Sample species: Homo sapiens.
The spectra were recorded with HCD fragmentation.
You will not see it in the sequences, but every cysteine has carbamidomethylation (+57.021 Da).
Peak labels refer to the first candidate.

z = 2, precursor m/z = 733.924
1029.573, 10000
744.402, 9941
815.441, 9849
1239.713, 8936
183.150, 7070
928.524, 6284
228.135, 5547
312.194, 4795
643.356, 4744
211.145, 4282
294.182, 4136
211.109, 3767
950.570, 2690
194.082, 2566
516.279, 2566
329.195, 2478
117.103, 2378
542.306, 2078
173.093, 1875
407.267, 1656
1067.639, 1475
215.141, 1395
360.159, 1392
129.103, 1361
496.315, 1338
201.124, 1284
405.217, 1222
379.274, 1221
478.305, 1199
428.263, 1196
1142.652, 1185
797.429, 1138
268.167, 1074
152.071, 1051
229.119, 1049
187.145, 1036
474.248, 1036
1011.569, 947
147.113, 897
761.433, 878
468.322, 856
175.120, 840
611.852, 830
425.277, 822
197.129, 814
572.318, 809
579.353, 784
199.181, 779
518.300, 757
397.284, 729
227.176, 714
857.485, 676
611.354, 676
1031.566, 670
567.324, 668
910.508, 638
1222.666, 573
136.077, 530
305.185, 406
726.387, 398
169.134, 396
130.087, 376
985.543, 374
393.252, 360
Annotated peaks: 173.093 = y2 | 183.150 = int. PL-CO | 187.145 = int. LT-CO | 197.129 = int. LT-H2O | 211.109 = b2-NH3 | 211.145 = int. PL | 215.141 = int. LT | 228.135 = b2 | 294.182 = int. PLT-H2O | 312.194 = int. PLT | 329.195 = y3 | 425.277 = int. PLTL | 428.263 = y4 | 496.315 = int. PLTLA | 542.306 = y5 | 611.354 = y12-H2O++ | 611.852 = y12-H2O++ isotope | 643.356 = y6 | 726.387 = y7-H2O | 744.402 = y7 | 797.429 = y8-H2O | 815.441 = y8 | 910.508 = y9-H2O | 928.524 = y9 | 1011.569 = y10-H2O | 1029.573 = y10 | 1142.652 = y11 | 1239.713 = y12
Hits:
1) VQPLTLATTNVRPG	0.99
Elemental formula: C64H111N19O20
Calculated mass: 1465.8253 Da
Intensity explained: 72%
Cleavages seen: 11 of 13
Source protein: Probable inactive serine protease 37 (PRSS37, A4D1T9)
Position in protein: 115-128